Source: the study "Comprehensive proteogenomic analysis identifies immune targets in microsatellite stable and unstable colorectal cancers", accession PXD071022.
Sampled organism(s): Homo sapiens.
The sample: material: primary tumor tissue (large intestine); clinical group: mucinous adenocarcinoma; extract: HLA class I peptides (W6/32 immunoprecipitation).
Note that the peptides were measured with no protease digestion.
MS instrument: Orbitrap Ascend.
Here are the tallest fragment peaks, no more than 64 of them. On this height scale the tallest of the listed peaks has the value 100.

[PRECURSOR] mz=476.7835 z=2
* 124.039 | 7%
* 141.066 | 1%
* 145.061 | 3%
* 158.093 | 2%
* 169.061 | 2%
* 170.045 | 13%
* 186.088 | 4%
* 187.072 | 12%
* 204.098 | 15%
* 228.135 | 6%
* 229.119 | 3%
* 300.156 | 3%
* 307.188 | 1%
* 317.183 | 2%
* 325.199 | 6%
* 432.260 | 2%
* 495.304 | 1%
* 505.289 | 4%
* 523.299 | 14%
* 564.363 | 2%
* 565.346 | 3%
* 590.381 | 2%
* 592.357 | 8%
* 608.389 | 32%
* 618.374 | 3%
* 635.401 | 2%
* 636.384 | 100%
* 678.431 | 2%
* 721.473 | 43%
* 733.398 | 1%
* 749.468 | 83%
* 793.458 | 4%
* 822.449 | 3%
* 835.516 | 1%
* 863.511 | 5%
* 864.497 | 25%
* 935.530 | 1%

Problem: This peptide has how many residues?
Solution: 9 amino acid residues.

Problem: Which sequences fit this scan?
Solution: APRPTIINA (0.99)

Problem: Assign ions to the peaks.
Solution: y2-H2O (186.088), y2-NH3 (187.072), y2 (204.098), int. IN (228.135), y3-NH3 (300.156), b3-H2O (307.188), y3 (317.183), b3 (325.199), b8(2+) (432.260), a5 (495.304), b5-H2O (505.289), b5 (523.299), int. PRPTI (565.346), a6 (608.389), b6-H2O (618.374), b6 (636.384), int. PRPTII (678.431), a7 (721.473), b7 (749.468), a8 (835.516), b8 (863.511), y8-NH3 (864.497)

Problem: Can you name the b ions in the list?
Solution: b3, b5, b6, b7 and b8.

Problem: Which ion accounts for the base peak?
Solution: That peak, m/z 636.384, is b6: the first 6 residues (APRPTI), charge 1+.

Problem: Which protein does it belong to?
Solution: Protein PRRC2B (PRRC2B, Q5JSZ5), residues 347 to 355.

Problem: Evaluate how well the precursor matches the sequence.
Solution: Using the theoretical m/z of 476.7824, one obtains an error of +2.4 ppm.